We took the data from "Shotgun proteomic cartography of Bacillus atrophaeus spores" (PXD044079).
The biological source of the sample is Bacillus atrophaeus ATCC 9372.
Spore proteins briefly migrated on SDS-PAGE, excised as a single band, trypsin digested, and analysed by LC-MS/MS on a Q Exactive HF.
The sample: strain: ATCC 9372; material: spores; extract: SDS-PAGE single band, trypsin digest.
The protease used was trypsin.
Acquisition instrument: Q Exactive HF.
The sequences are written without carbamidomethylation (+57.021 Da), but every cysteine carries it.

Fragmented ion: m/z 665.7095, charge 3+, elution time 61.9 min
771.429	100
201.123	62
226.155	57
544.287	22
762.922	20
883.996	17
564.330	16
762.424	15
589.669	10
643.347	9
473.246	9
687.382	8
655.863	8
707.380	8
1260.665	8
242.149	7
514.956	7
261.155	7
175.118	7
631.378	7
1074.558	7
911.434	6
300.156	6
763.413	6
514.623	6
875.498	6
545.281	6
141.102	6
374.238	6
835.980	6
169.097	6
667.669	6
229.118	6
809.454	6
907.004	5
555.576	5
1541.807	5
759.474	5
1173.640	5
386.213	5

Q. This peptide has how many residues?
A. Its length is 18 residues.

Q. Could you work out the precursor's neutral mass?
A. By the relation M = (m/z − 1.00728) × 3, M is 1994.107 Da.

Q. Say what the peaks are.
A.
261.155	y2 +NK
374.238	y3 +L
631.378	y5 +EK
759.474	y6 +K
1074.558	y9 +DEA
1173.640	y10 +V
1260.665	y11 +S
687.382	y12^2 +L
771.429	y14^2 +PA
883.996	y16^2 +PK
589.669	y16^3
229.118	b2 +DI
762.424	y14-H2O^2
762.922	y14-NH3^2
875.498	y16-NH3^2
201.123	a2
141.102	PA-CO internal
169.097	PA internal
226.155	PK internal

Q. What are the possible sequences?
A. DIPKPALSVDEAKEKLNK
Match probability: 99%